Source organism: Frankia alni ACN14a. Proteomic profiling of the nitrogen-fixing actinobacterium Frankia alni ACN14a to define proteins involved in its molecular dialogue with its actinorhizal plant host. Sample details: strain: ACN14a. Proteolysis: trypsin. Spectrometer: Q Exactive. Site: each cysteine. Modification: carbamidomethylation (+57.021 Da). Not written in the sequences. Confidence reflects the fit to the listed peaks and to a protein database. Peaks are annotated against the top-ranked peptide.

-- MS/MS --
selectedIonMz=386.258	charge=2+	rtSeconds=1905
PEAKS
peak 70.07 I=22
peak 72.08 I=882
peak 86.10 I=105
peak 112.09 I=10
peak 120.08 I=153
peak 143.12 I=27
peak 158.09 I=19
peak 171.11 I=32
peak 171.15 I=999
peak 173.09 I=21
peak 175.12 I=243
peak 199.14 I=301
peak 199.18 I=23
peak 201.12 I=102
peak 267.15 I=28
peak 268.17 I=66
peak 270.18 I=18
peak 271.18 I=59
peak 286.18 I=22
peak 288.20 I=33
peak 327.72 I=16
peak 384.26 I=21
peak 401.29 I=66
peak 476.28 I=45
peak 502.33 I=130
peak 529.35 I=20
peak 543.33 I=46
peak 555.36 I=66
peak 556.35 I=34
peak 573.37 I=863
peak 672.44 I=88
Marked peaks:
m/z 175.12: y1
m/z 288.20: y2
m/z 401.29: y3
m/z 502.33: y4
m/z 573.37: y5
m/z 672.44: y6
m/z 199.14: b2
m/z 270.18: b3
m/z 158.09: y1-NH3
m/z 271.18: y2-NH3
m/z 384.26: y3-NH3
m/z 555.36: y5-H2O
m/z 327.72: y6-H2O++
m/z 171.15: a2
m/z 173.09: internal AT
m/z 268.17: internal ATL-H2O
m/z 286.18: internal ATL
m/z 72.08: Imm-V
m/z 86.10: Imm-L/I
m/z 112.09: Imm-R-NH3
Interpretation: VVATLIR [99%]
Modifications: none
Formula: C35H66N10O9
Theoretical neutral mass: 770.5014 Da
Protein match: GTP cyclohydrolase 1 type 2 homolog (FRAAL2219, Q0RNL8)
Organism: Frankia alni